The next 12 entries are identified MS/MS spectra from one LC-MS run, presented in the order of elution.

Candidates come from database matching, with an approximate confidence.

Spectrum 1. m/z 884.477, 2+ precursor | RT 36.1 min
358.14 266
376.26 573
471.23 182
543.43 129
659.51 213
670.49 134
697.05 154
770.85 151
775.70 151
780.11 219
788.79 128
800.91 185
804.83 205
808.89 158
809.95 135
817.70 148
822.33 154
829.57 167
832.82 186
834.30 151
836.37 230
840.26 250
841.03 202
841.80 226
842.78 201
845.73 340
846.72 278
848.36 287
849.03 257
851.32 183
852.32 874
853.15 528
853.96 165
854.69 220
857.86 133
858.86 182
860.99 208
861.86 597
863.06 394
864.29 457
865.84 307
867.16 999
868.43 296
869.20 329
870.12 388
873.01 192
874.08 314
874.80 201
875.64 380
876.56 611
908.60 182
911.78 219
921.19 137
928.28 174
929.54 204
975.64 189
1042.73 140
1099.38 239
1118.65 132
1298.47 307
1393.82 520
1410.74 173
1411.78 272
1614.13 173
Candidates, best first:
* [+229.1629]-QLAQK[+42.0106]YNC[+57.0215]DK[+229.1629] [95%]
Theoretical neutral mass: 1766.9391 Da | Bonds covered: 5 of 9 | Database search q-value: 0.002 | Protein match: Ubiquitin-ribosomal protein eL40 fusion protein (UBA52, P62987) | Residues: 84-93 | Neutral mass: 1766.939 Da
Ions assigned: 358.14 b1 | 376.26 y1 | 471.23 b2 | 670.49 b4 | 697.05 b9++ or y9-H2O++ | 822.33 b5-H2O | 840.26 b5 | 875.64 p-H2O++ | 928.28 y5 | 1410.74 y9

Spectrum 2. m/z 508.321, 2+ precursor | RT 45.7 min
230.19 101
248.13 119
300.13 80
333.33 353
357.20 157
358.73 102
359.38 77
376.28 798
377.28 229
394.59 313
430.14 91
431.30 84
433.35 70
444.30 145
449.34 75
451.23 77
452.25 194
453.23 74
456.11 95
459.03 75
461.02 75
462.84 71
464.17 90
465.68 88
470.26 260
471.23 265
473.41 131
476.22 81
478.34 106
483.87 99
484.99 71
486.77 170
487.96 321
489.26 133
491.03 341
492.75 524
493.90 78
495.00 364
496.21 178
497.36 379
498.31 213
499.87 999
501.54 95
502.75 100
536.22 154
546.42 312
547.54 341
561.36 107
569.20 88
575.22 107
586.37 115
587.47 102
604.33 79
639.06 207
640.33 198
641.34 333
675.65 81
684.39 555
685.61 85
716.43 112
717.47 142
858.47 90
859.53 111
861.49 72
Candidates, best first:
* [+42.0106]-SVAGLK[+42.0106]K[+229.1629] [98%]
Theoretical neutral mass: 1014.6276 Da | Bonds covered: 5 of 6 | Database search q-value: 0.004 | Neutral mass: 1014.627 Da
Ions assigned: 300.13 b3 | 357.20 b4 | 358.73 y4++ | 376.28 y1 | 377.28 y1 13C | 394.59 y5++ | 452.25 b5-H2O | 453.23 b5-H2O 13C | 470.26 b5 | 546.42 y2 | 640.33 b6 | 716.43 y4

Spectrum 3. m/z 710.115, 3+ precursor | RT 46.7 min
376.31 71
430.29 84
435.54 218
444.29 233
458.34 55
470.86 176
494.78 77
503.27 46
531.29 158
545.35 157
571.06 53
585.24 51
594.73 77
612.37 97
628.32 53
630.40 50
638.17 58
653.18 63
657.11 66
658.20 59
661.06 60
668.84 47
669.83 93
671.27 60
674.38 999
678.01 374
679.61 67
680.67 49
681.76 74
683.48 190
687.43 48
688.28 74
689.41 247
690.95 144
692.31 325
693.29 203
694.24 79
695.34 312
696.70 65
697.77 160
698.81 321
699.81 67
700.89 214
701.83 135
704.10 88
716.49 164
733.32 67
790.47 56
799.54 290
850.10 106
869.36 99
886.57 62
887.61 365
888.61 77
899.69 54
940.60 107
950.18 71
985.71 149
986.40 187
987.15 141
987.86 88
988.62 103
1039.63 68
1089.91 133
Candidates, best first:
* [+229.1629]-TVTPAK[+42.0106]AVTTPGK[+229.1629]K[+229.1629] [99%]
Theoretical neutral mass: 2127.3236 Da | Bonds covered: 12 of 13 | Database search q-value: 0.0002 | Protein match: Nucleolin (NCL, P19338) | Residues: 97-110 | Neutral mass: 2127.323 Da
Ions assigned: 376.31 y1 | 430.29 b2 | 435.54 b6++ | 444.29 y4++ | 470.86 b7++ | 503.27 a3 | 531.29 b3 | 545.35 y6++ | 571.06 b9++ | 612.37 b10-H2O++ | 628.32 b4 | 630.40 y8++ | 669.83 b11++ | 689.41 b12-H2O++ | 698.81 b12++ | 704.10 p-H2O+++ | 716.49 y2-NH3 | 799.54 y11++ | 850.10 y12++ | 869.36 b6 | 887.61 y4 | 888.61 y4 13C | 899.69 y13++ | 940.60 b7 | 988.62 y5 | 1039.63 b8 | 1089.91 y6

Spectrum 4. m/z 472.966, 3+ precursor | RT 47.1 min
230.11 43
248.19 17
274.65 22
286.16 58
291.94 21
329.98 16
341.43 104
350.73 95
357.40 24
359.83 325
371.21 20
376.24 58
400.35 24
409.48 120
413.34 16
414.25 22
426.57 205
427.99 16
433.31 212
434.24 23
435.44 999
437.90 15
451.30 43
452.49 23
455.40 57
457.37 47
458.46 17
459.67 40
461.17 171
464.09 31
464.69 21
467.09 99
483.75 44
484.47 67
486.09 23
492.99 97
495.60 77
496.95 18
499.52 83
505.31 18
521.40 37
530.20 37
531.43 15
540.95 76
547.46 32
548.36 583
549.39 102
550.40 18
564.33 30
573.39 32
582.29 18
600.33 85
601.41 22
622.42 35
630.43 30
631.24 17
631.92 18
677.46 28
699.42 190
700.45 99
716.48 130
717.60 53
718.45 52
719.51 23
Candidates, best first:
* [+229.1629]-GVITVK[+42.0106]DGK[+229.1629] [99%]
Theoretical neutral mass: 1415.8754 Da | Bonds covered: 5 of 8 | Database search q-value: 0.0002 | Protein match: 60 kDa heat shock protein, mitochondrial (HSPD1, P10809) | Residues: 197-205 | Neutral mass: 1415.876 Da
Ions assigned: 341.43 b5-H2O++ | 350.73 b5++ or y4-H2O++ | 359.83 y4++ | 376.24 y1 | 409.48 y5++ | 433.31 y2 | 434.24 y2 13C | 435.44 b6++ | 467.09 p-H2O+++ | 492.99 b7++ | 521.40 b8++ | 548.36 y3 | 549.39 y3 13C | 600.33 b4 | 601.41 b4 13C | 699.42 b5 | 700.45 b5 13C

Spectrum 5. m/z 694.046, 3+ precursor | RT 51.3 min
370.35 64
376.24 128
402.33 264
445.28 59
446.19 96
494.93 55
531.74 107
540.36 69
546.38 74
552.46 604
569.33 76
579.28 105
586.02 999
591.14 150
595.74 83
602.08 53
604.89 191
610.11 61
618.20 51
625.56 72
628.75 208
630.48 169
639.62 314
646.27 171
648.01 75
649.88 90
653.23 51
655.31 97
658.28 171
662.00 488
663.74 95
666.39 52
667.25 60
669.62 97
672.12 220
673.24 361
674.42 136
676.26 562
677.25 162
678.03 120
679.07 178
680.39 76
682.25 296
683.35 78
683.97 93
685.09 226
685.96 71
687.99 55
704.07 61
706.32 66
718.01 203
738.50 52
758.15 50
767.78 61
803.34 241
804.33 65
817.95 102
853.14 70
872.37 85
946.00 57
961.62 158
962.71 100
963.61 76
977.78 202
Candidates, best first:
* [+229.1629]-RNFELVDSSPC[+57.0215]K[+42.0106]K[+229.1629] [99%]
Theoretical neutral mass: 2079.1189 Da | Bonds covered: 7 of 12 | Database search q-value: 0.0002 | Protein match: Serine/threonine-protein kinase greatwall (MASTL, Q96GX5) | Residues: 445-457 | Neutral mass: 2079.116 Da
Ions assigned: 376.24 y1 | 402.33 y4++ | 494.93 b6++ | 546.38 y2 | 552.46 b7++ | 595.74 b8++ | 639.62 b9++ | 679.07 b10-H2O++ | 706.32 y3 | 803.34 y4 | 804.33 y4 13C | 853.14 b12++ | 872.37 b5-NH3 or y5-H2O

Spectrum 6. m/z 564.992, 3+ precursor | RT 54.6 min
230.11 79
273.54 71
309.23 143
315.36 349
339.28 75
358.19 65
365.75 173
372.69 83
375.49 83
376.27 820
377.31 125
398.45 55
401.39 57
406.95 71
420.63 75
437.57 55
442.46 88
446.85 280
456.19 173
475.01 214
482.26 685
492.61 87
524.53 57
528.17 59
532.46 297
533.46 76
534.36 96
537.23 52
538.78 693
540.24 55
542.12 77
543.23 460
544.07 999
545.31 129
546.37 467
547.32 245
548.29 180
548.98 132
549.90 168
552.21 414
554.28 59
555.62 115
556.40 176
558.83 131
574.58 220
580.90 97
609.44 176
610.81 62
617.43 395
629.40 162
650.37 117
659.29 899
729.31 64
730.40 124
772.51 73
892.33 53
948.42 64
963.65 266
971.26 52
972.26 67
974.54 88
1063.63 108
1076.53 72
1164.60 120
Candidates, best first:
* [+229.1629]-SPDEAYAIAK[+42.0106]K[+229.1629] [99%]
Theoretical neutral mass: 1691.9500 Da | Bonds covered: 7 of 10 | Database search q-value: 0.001 | Protein match: Succinate--CoA ligase [ADP-forming] subunit beta, mitochondrial (SUCLA2, Q9P2R7) | Residues: 79-89 | Neutral mass: 1691.954 Da
Ions assigned: 309.23 y3++ | 358.19 y1-H2O | 376.27 y1 | 377.31 y1 13C | 401.39 y5++ | 446.85 b6++ | 482.26 b7++ | 538.78 b8++ | 546.37 y2 | 574.58 b9++ or y8-NH3++ | 617.43 y3 | 650.37 b10-H2O++ | 659.29 b10++ | 729.31 b5 | 730.40 y4 | 892.33 b6 | 963.65 b7 | 1076.53 b8 | 1164.60 y8

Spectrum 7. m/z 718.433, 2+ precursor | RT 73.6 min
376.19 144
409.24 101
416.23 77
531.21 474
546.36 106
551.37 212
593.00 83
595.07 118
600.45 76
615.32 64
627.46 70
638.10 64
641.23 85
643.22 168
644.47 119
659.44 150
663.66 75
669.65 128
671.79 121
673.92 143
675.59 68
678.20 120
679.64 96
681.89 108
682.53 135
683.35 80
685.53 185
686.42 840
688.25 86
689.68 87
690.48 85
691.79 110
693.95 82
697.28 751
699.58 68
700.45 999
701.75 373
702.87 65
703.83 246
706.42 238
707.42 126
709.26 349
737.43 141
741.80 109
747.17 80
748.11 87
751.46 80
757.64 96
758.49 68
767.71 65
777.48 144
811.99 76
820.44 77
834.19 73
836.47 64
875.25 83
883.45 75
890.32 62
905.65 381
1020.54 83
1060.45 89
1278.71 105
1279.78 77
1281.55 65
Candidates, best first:
* [+229.1629]-ADDFVLK[+42.0106]K[+229.1629] [99%]
Theoretical neutral mass: 1434.8488 Da | Bonds covered: 6 of 7 | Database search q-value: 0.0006 | Protein match: Lysine-specific demethylase 9 (RSBN1, Q5VWQ0) | Residues: 246-253 | Neutral mass: 1434.851 Da
Ions assigned: 376.19 y1 | 416.23 b2 | 531.21 b3 | 546.36 y2 | 659.44 y3 | 678.20 b4 | 709.26 p-H2O++ | 777.48 b5 | 890.32 b6 | 905.65 y5 | 1020.54 y6 | 1060.45 b7

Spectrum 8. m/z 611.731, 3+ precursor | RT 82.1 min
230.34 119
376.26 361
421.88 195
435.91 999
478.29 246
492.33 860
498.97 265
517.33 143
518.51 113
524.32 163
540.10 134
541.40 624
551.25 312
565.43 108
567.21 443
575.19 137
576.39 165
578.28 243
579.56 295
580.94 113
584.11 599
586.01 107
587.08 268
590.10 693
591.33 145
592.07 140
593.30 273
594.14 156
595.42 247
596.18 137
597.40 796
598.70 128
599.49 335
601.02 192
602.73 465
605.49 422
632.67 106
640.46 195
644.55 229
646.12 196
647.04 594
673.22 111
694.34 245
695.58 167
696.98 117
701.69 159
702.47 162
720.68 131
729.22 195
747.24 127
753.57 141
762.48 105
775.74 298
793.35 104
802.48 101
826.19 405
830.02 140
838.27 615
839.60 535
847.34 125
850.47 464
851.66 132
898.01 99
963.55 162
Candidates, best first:
* [+229.1629]-K[+229.1629]GPELPLVPVK[+42.0106]R [99%]
Theoretical neutral mass: 1832.1653 Da | Bonds covered: 7 of 11 | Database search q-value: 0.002 | Protein match: U5 small nuclear ribonucleoprotein 40 kDa protein (SNRNP40, Q96DI7) | Residues: 8-19 | Neutral mass: 1832.171 Da
Ions assigned: 435.91 b4++ | 492.33 b5++ | 541.40 y4 | 595.42 y10++ | 597.40 b7++ | 640.46 y5 | 644.55 b2 | 647.04 b8++ | 753.57 y6 | 830.02 b11++ | 850.47 y7 | 851.66 y7 13C | 963.55 y8

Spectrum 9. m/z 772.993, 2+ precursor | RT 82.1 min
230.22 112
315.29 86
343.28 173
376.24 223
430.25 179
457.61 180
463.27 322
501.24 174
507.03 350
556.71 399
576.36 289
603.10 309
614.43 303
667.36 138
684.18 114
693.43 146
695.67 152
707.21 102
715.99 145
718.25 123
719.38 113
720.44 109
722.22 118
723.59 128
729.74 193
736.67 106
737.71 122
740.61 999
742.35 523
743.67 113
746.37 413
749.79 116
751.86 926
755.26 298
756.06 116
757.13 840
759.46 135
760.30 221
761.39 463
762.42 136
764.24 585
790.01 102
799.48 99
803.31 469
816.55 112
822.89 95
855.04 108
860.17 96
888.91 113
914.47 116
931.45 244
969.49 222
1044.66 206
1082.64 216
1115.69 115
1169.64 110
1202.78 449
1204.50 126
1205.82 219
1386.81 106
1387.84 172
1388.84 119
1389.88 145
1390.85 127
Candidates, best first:
* [+229.1629]-ISALQGK[+42.0106]LSK[+229.1629] [99%]
Theoretical neutral mass: 1543.9703 Da | Bonds covered: 9 of 9 | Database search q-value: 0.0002 | Protein match: Zinc finger protein 638 (ZNF638, Q14966) | Residues: 1471-1480 | Neutral mass: 1543.971 Da
Ions assigned: 315.29 a1 | 343.28 b1 | 376.24 y1 | 430.25 b2 | 463.27 y2 | 501.24 b3 | 576.36 y3 | 614.43 b4 | 742.35 b5 | 746.37 y4 | 764.24 p-H2O++ | 799.48 b6 | 803.31 y5 | 914.47 y6-NH3 | 931.45 y6 | 969.49 b7 | 1044.66 y7 | 1082.64 b8 | 1115.69 y8 | 1169.64 b9 | 1202.78 y9

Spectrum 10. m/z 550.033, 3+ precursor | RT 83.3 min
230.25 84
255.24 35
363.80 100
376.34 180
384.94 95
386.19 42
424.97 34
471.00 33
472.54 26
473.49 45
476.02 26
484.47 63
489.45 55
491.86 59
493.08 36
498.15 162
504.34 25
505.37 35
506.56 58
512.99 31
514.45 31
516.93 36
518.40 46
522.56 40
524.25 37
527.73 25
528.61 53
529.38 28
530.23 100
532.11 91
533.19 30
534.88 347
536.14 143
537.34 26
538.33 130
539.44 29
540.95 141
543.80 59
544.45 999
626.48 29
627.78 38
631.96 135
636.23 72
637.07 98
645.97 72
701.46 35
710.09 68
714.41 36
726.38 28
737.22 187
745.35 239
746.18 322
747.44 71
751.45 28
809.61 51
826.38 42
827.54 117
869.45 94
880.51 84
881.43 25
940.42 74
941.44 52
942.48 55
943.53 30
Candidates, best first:
* [+229.1629]-RIIRPFFLK[+229.1629] [95%]
Theoretical neutral mass: 1647.0754 Da | Bonds covered: 4 of 8 | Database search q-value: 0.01 | Protein match: Receptor expression-enhancing protein 5 (REEP5, Q00765) | Residues: 139-147 | Neutral mass: 1647.077 Da
Ions assigned: 376.34 y1 | 384.94 b4++ | 386.19 b1 | 489.45 y2 | 498.15 b6-H2O++ or b6-NH3++ | 544.45 p-H2O+++ | 631.96 y8++ | 637.07 b8++ | 880.51 y5 | 881.43 y5 13C

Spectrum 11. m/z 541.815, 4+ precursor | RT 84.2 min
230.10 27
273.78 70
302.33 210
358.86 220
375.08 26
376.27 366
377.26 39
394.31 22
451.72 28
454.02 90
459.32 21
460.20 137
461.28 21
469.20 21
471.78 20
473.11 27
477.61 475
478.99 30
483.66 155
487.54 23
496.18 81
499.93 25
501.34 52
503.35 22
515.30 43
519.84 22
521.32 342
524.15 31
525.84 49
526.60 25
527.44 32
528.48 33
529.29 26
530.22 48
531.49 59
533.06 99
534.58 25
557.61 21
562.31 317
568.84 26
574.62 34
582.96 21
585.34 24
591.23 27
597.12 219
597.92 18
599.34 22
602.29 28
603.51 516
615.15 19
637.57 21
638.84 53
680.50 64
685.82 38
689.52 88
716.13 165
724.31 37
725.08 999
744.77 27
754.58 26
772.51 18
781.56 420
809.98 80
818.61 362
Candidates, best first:
* [+229.1629]-RTDIFGVEETAIGK[+42.0106]K[+229.1629] [99%]
Theoretical neutral mass: 2163.2305 Da | Bonds covered: 7 of 14 | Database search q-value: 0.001 | Protein match: Splicing factor 3A subunit 1 (SF3A1, Q15459) | Residues: 473-487 | Neutral mass: 2163.231 Da
Ions assigned: 376.27 y1 | 377.26 y1 13C | 459.32 a2 | 460.20 b6++ | 597.12 b14+++ | 602.29 b3 | 603.51 y3 | 689.52 b10++ | 725.08 b11++ | 781.56 b12++ | 809.98 b13++

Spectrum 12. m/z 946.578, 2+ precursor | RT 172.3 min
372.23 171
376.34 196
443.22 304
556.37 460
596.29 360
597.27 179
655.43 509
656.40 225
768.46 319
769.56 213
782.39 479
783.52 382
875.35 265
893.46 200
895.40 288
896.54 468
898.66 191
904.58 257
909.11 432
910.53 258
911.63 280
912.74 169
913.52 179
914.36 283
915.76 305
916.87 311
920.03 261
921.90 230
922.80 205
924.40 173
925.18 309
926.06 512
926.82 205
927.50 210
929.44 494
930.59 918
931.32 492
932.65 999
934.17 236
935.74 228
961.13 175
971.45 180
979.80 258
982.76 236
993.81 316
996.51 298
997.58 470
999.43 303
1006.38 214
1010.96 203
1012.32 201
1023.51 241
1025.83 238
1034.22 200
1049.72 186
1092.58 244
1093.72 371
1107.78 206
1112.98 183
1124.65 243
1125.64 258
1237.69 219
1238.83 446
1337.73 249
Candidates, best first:
* [+229.1629]-AAALVLQTIWGYK[+229.1629] [99%]
Theoretical neutral mass: 1891.1337 Da | Bonds covered: 10 of 12 | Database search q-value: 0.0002 | Protein match: Catenin delta-1 (CTNND1, O60716) | Residues: 821-833 | Neutral mass: 1891.141 Da
Ions assigned: 372.23 b2 | 376.34 y1 | 443.22 b3 | 556.37 b4 | 596.29 y3 | 597.27 y3 13C | 655.43 b5 | 656.40 b5 13C | 768.46 b6 | 782.39 y4 | 895.40 y5 | 896.54 b7 | 996.51 y6 | 997.58 b8 | 1092.58 b9-H2O | 1124.65 y7 | 1237.69 y8

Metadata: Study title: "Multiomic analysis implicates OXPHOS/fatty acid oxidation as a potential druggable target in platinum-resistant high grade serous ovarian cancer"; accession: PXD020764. Material from Homo sapiens was analysed. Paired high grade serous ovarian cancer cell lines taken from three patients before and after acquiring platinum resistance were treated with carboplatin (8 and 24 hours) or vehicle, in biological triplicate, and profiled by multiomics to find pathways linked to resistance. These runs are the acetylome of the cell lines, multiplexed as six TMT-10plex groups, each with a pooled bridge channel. Recorded for this sample: material: cells; health: high grade serous ovarian cancer; extract: acetyl-lysine peptide enrichment (acetylome); multiplexed conditions: cell line pairs (platinum-sensitive and resistant), carboplatin 8 h, 24 h or vehicle, plus bridge channel. The sample was digested using trypsin. The measurements used Orbitrap Fusion as the mass spectrometer and CID for fragmentation. Fragments were measured at unit resolution, so match them within 0.5 m/z.